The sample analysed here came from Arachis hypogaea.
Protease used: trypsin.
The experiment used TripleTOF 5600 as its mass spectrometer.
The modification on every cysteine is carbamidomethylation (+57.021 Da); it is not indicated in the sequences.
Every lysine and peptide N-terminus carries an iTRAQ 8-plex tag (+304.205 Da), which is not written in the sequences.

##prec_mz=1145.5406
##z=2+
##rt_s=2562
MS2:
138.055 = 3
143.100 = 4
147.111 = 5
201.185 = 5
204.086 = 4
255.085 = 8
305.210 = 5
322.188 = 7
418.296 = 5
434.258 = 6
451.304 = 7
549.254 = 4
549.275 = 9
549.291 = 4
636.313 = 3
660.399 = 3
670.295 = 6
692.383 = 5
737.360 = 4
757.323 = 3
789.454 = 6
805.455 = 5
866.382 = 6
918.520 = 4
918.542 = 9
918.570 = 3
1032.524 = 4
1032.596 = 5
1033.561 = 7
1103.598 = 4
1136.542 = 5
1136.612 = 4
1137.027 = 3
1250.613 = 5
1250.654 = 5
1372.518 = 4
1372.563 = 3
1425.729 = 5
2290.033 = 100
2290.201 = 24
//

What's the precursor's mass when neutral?
Take the m/z, subtract 1.00728, multiply what remains by 2, and you get 2289.067 Da.

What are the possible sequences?
EDSTEFEDDIIIQEFR [almost certain]

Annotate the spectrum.
305.210 intact tag, 322.188 y2, 434.258 b1, 549.275 b2, 636.313 b3, 692.383 y5, 737.360 b4, 805.455 y6, 918.542 y7, 1033.561 y8, 1136.542 precursor-H2O^2, 1137.027 precursor-NH3^2, 1372.563 b9

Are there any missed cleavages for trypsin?
It has none.

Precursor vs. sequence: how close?
Using the theoretical m/z of 1145.5550, one obtains an error of -12.6 ppm.